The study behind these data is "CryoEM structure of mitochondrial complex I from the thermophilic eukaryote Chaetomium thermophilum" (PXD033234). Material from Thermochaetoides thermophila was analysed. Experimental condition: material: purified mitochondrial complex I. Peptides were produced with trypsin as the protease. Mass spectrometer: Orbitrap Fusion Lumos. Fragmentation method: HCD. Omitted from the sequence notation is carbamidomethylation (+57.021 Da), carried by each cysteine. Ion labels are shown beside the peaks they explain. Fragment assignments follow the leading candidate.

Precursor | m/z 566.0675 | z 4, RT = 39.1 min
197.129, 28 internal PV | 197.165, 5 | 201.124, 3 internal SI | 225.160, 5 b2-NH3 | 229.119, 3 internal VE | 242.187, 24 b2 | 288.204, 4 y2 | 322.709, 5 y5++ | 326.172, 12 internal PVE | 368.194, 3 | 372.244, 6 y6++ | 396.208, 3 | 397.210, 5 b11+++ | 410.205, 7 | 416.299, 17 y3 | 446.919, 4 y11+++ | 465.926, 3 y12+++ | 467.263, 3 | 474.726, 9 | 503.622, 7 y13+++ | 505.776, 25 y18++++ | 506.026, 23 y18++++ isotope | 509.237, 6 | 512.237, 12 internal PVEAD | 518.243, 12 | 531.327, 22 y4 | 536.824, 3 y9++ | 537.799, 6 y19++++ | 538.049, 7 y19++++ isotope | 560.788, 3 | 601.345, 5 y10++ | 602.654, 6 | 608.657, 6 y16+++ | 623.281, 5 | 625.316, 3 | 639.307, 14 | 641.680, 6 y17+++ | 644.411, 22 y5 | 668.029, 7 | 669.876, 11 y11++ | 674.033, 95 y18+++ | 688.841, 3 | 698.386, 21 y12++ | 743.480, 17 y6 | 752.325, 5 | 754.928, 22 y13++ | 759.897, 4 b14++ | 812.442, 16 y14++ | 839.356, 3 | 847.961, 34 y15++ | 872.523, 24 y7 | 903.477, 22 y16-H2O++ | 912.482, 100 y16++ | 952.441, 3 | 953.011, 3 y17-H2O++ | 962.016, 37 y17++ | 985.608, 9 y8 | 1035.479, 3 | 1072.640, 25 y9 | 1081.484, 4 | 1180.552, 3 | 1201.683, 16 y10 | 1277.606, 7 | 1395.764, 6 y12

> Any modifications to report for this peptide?
Negative.

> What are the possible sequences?
* LKPVEADIGHESIEVLDKIR	99%